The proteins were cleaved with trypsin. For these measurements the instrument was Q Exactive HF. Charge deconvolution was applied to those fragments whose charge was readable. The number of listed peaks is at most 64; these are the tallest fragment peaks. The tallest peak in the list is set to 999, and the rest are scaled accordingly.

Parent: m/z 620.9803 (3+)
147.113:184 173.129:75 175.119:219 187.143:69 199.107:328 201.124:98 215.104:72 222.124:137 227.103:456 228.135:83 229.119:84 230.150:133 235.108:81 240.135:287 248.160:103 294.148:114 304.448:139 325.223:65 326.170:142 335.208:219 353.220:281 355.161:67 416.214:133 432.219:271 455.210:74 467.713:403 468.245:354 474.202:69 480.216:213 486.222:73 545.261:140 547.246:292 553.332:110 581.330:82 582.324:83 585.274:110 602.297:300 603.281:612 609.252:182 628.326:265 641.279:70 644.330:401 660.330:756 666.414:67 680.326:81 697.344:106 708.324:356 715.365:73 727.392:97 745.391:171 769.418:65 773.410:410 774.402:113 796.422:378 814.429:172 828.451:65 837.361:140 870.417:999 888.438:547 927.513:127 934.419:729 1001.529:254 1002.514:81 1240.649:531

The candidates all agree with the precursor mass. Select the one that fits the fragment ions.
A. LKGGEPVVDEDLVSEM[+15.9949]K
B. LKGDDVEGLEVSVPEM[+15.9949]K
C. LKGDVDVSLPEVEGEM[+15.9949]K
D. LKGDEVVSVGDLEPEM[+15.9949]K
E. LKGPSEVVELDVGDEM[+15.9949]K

It is C, LKGDVDVSLPEVEGEM[+15.9949]K. Matched b and y fragment ions: 3 for A, 3 for B, 12 for C, 6 for D and 2 for E.

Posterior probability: 0.99
Fragment annotation: 147.11 -> y1+ | 294.15 -> y2+ | 480.22 -> y4+ | 609.25 -> y5+ | 708.32 -> y6+ | 837.36 -> y7+ | 934.42 -> y8+ | 467.71 -> y8++ | 628.33 -> b6+ | 727.39 -> b7+ | 814.43 -> b8+ | 927.51 -> b9+ | 230.15 -> y2-CH4SO+ | 416.21 -> y4-CH4SO+ | 870.42 -> y8-CH4SO+ | 199.11 -> b4-NH3++ | 796.42 -> b8-H2O+ | 326.17 -> int(PEV) | 455.21 -> int(PEVE) | 641.28 -> int(PEVEGE)